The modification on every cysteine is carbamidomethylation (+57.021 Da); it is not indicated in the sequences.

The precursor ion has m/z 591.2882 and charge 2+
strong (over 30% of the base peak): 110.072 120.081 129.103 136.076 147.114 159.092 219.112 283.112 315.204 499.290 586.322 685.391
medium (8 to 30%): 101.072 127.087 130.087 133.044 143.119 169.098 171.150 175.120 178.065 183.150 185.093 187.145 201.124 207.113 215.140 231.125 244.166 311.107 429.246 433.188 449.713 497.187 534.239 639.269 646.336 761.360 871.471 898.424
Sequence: M(ox)YWVSPSPAK, 99%
Molecular formula: C55H80N12O15S; Calculated monoisotopic mass: 1180.5587 Da; Precursor error: +2.7 ppm; Precursor neutral mass: 1180.562 Da; Residues whose order the peaks leave open: M1-Y2, P6-S7, P8-A9
Fragment annotation:
ion	m/z
y1-H2O	129.10
a2	283.11
y3	315.20
imm. Y	136.08
y6	586.32
imm. W	159.09
y1	147.11
y5	499.29
y7	685.39
y1-NH3	130.09
y8	871.47
b3	497.19
b2	311.11
b3-CH4SO	433.19
internal PA	169.10
internal SP	185.09
y2-NH3	201.12

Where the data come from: The sample is from Homo sapiens. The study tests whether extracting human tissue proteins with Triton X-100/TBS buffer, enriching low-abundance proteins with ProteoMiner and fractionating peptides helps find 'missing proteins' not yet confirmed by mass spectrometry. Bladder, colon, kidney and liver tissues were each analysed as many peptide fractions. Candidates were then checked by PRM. The sample: material: liver tissue; method: LC-MS/MS, Q Exactive HF. For these spectra the fragmentation method was HCD.